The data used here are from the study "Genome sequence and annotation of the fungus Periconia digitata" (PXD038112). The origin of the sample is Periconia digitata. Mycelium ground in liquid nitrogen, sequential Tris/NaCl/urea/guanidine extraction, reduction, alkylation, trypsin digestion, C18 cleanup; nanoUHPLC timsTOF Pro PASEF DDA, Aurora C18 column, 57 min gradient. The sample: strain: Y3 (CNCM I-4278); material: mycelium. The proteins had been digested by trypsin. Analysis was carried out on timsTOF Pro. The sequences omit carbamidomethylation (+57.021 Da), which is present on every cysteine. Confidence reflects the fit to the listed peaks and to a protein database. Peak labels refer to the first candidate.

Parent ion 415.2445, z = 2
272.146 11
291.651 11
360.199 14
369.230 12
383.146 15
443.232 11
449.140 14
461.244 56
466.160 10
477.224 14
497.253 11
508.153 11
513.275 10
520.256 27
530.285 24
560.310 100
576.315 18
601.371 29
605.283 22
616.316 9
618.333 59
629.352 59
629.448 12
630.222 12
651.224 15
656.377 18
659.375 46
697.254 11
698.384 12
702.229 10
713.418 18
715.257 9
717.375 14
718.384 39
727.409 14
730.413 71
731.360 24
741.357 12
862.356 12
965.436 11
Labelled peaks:
360.20  y4
461.24  y5
560.31  y6
659.38  y7
730.41  y8
443.23  y5-H2O
272.15  y6-NH3++
Putative peptide: VAVVTGGAR (almost certain, 99%)
Modified residues: none | Molecular formula: C35H64N12O11 | Precursor mass error: -8.8 ppm | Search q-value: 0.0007 | Protein: NADP-dependent mannitol dehydrogenase (PDIGIT_LOCUS14299, A0A9W4UQH3) | Position in protein: 115-123 | Measured neutral mass: 828.474 Da | Order not fixed by the main ion series: G6-R9